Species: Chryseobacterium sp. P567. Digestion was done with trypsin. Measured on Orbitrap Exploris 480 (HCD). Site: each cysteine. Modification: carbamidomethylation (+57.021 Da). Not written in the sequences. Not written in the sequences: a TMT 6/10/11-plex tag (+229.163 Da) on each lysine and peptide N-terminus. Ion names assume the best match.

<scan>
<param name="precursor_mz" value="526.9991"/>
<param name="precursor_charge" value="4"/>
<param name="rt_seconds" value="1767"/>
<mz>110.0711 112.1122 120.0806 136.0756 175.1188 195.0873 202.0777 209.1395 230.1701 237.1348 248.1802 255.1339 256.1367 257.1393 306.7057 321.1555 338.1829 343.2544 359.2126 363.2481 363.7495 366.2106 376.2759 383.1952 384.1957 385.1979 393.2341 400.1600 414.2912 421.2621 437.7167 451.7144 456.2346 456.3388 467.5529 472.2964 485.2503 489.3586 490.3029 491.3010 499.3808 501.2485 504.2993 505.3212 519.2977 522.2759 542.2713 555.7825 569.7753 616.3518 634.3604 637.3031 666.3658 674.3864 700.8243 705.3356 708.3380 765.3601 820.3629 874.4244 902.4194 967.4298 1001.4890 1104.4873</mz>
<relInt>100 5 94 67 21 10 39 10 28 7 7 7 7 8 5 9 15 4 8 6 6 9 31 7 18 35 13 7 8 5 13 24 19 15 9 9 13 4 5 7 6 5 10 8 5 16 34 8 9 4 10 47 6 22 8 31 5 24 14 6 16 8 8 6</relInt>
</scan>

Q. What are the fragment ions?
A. 110.07 (imm H), 120.08 (imm F), 136.08 (imm Y), 175.12 (y1), 195.09 (internal-GH), 209.14 (internal-HV-CO), 230.17 (cleaved tag), 237.13 (internal-HV), 321.16 (y2-NH3), 338.18 (y2), 393.23 (b1), 400.16 (internal-HFD), 451.71 (b6++), 467.55 (b10+++), 485.25 (y3), 501.25 (b7++), 522.28 (b2), 542.27 (y4), 569.78 (b8++), 637.30 (b3), 700.82 (b10++), 705.34 (y5), 708.34 (b4), 765.36 (b5), 820.36 (y6), 874.42 (a6), 902.42 (b6), 967.43 (y7), 1001.49 (b7), 1104.49 (y8)

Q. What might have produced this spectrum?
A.
1. YEDAGHVHFDYGFYR | very high

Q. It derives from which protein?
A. Phosphoribosylamine--glycine ligase (purD, A0A4U8VSZ9, Chryseobacterium indologenes), residues 392 to 406.

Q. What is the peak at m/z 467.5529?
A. That's b10+++ at m/z 467.5529, in other words the first 10 residues (YEDAGHVHFD), charge 3+.

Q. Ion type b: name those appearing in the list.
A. b1, b2, b3, b4, b5, b6, b7, b8 and b10.